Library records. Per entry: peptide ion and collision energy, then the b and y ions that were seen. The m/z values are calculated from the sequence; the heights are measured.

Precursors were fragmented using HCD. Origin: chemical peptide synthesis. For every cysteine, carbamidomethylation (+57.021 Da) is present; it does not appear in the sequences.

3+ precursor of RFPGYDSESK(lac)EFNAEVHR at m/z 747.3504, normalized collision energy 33
175.1190 979 y_1
304.1768 281 b_2
306.1666 33 y_5 2+
312.1779 310 y_2
363.1881 48 y_6 2+
368.6743 37 b_6 2+
411.2463 319 y_3
436.7223 103 y_7 2+
458.2510 103 b_4
540.2889 342 y_4
601.3016 122 y_9 2+
611.3260 481 y_5
621.3143 187 b_5
644.8177 85 y_10 2+
684.8069 28 b_11 2+
709.3389 41 y_11 2+
725.3689 818 y_6
736.3413 636 b_6
823.3734 264 b_7
850.8812 90 b_14 2+
872.4373 999 y_7
952.4159 479 b_8
968.9372 130 y_16 2+
1001.4799 816 y_8
1039.4480 601 b_9
1201.5961 161 y_9
1239.5641 182 b_10
1288.6281 195 y_10
1368.6067 279 b_11
1417.6707 38 y_11
1839.8145 34 y_15

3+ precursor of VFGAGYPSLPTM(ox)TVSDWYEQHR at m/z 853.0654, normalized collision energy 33
175.1190 375 y_1
247.1441 442 b_2
304.1656 510 b_3
312.1779 215 y_2
375.2027 104 b_4
432.2242 86 b_5
440.2365 254 y_3
569.2791 218 y_4
595.2875 112 b_6
732.3423 286 y_5
734.3197 98 y_11 2+
784.8436 70 y_12 2+
833.3699 723 y_13 2+
889.9120 155 y_14 2+
892.4564 76 b_9
918.4217 571 y_6
933.4280 57 y_15 2+
981.9543 456 y_16 2+
1033.4486 236 y_7
1063.4860 32 y_17 2+
1120.4806 999 y_8
1219.5491 268 y_9
1320.5967 392 y_10
1467.6321 74 y_11
1568.6798 65 y_12
1665.7325 400 y_13

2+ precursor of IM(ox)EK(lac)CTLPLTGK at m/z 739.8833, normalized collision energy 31
147.1128 189 y_1
204.1343 333 y_2
261.1267 307 b_2
305.1819 317 y_3
390.1693 146 b_3
418.2660 84 y_4
515.3188 999 y_5
590.2854 90 b_4
609.8235 4 y_10 2+
628.4028 83 y_6
729.4505 106 y_7
1332.6538 15 b_11

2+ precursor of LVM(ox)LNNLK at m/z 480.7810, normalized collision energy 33
147.1128 257 y_1
213.1598 373 b_2
260.1969 117 y_2
360.1952 135 b_3
374.2398 148 y_3
374.7047 48 y_6 2+
424.2390 86 y_7 2+
488.2827 355 y_4
587.3221 259 b_5
601.3668 600 y_5
748.4022 999 y_6
847.4706 158 y_7